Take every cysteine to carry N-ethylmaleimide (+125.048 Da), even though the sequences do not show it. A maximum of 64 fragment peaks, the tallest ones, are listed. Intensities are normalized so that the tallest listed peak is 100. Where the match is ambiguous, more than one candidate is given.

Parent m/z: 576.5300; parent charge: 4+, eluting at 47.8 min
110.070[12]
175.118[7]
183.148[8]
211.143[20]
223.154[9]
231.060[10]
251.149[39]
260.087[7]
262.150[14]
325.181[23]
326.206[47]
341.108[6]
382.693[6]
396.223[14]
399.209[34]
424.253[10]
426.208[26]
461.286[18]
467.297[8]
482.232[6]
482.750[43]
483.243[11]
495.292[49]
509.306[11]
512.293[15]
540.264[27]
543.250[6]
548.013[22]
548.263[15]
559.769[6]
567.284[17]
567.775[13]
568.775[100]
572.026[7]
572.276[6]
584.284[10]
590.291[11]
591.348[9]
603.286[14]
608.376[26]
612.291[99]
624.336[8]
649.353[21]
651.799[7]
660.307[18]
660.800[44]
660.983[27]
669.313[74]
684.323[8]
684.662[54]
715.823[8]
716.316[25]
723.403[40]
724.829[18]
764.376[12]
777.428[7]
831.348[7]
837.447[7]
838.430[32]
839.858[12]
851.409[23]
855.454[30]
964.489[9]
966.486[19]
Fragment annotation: {"175.118": "y1", "262.150": "y2", "399.209": "y3", "512.293": "y4", "649.353": "y5", "325.181": "y5(2+)", "764.376": "y6", "382.693": "y6(2+)", "851.409": "y7", "426.208": "y7(2+)", "964.489": "y8", "482.750": "y8(2+)", "540.264": "y9(2+)", "568.775": "y10(2+)", "612.291": "y11(2+)", "669.313": "y12(2+)", "424.253": "b4", "495.292": "b5", "608.376": "b6", "723.403": "b7", "838.430": "b8", "966.486": "b9", "559.769": "y10-H2O(2+)", "603.286": "y11-H2O(2+)", "660.307": "y12-H2O(2+)", "660.800": "y12-NH3(2+)", "724.829": "y13-NH3(2+)", "839.858": "y15-NH3(2+)", "591.348": "b6-NH3", "467.297": "a5", "572.026": "parent-H2O(4+)", "572.276": "parent-NH3(4+)", "183.148": "int(PL-CO)", "211.143": "int(PL)", "223.154": "int(HI-CO)", "231.060": "int(DD)", "251.149": "int(HI)", "260.087": "int(SGD)", "396.223": "int(PLNA)", "509.306": "int(PLNAL)", "624.336": "int(PLNALD)", "110.070": "Imm-H"}
Ranking:
- VPLNALDDQNSGDLSDHIHSR [98%]
Modified residues: none; Molecular formula: C95H151N31O36; Monoisotopic mass: 2302.0938 Da; Precursor error: -1.3 ppm; Matched intensity: 73%; Measured neutral mass: 2302.091 Da; Residues whose order the peaks leave open: V1-N4

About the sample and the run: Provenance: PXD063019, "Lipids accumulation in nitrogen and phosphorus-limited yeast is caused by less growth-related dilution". The study covers Yarrowia lipolytica and Rhodotorula toruloides. The digestion used trypsin. The experiment used HCD for fragmentation.